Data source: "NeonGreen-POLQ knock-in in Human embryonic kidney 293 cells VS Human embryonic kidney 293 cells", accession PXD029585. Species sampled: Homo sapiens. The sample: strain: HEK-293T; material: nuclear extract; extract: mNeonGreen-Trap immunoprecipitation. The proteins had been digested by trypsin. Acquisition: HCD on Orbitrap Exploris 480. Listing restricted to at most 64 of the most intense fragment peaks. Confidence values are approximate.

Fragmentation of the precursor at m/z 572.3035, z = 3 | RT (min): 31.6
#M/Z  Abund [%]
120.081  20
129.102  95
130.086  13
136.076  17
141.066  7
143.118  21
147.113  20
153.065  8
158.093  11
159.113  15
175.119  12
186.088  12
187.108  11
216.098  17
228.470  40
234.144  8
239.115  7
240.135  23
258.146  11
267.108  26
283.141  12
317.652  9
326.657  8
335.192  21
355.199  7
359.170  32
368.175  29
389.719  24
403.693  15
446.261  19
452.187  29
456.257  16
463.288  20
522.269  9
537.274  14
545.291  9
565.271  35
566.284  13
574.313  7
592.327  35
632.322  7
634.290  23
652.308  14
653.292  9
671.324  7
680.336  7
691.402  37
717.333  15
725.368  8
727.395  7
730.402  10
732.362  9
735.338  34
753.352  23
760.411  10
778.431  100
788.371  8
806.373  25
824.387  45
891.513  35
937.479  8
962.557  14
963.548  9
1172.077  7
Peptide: HEQGLSTALSVEKTSK, high
Calculated mass: 1713.8897 Da | Share of listed intensity explained: 73% | Bond coverage: 13 of 15 | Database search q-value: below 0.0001 | Observed mass: 1713.889 Da | Residues whose order the peaks leave open: H1-E2, Q3-G4
Matched peaks: [(147.113, "y1"), (234.144, "y2"), (335.192, "y3"), (463.288, "y4"), (592.327, "y5"), (691.402, "y6"), (778.431, "y7"), (389.719, "y7++"), (891.513, "y8"), (446.261, "y8++"), (962.557, "y9"), (267.108, "b2"), (452.187, "b4"), (565.271, "b5"), (283.141, "b5++"), (652.308, "b6"), (326.657, "b6++"), (753.352, "b7"), (824.387, "b8"), (937.479, "b9"), (129.102, "y1-H2O"), (130.086, "y1-NH3"), (574.313, "y5-H2O"), (760.411, "y7-H2O"), (634.290, "b6-H2O"), (317.652, "b6-H2O++"), (735.338, "b7-H2O"), (368.175, "b7-H2O++"), (806.373, "b8-H2O"), (403.693, "b8-H2O++"), (239.115, "a2"), (537.274, "a5"), (158.093, "internal-QG-CO"), (159.113, "internal-SV-CO"), (186.088, "internal-QG"), (187.108, "internal-SV"), (240.135, "internal-EK-H2O"), (258.146, "internal-EK")]